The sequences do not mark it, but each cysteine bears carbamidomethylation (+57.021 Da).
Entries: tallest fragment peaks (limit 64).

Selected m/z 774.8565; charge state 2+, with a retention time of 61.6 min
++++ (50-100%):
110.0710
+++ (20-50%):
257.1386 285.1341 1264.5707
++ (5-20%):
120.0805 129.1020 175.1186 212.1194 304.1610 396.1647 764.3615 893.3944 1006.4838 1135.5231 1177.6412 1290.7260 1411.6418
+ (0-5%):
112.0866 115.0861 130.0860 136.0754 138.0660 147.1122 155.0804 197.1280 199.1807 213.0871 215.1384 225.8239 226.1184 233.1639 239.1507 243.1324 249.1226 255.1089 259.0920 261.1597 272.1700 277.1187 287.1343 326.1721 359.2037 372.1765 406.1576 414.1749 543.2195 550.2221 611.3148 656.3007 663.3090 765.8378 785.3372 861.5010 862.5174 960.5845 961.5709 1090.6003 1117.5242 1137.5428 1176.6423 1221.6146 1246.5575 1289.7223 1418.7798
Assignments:
- 304.1610: y2 +RE
- 550.2221: y4 +MD
- 663.3090: y5 +I
- 764.3615: y6 +T
- 893.3944: y7 +E
- 1006.4838: y8 +L
- 1135.5231: y9 +E
- 1264.5707: y10 +E
- 1411.6418: y11 +F
- 285.1341: b2 +HF
- 414.1749: b3 +E
- 543.2195: b4 +E
- 656.3007: b5 +L
- 785.3372: b6 +E
- 287.1343: y2-NH3
- 1117.5242: y9-H2O
- 1246.5575: y10-H2O
- 396.1647: b3-H2O
- 257.1386: a2
- 765.8378: precursor-H2O++
- 197.1280: internal TI-H2O
- 215.1384: internal TI
- 243.1324: internal EL
- 249.1226: internal FE-CO
- 259.0920: internal EE
- 277.1187: internal FE
- 372.1765: internal EEL
- 406.1576: internal FEE
- 110.0710: Imm-H
- 112.0866: Imm-R-NH3
- 120.0805: Imm-F
Putative peptide: HFEELETIMDRE (0.90)
Chemical formula: C66H101N17O24S
Calculated mass: 1547.6926 Da
Precursor mass error: +3.8 ppm
Explained intensity: 72%
Bonds covered: 9 of 11
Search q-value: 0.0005
Neutral mass: 1547.698 Da
Specificity: one end was not made by the enzyme

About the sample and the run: Organism(s): Homo sapiens. Sample details: strain: Expi293F; material: purified recombinant PBAF complex bound to acetylated nucleosome; treatment: DSS cross-linking with ADP-BeF3. Proteins were cut into peptides with trypsin. Fragmentation was carried out by HCD, with Q Exactive as the instrument.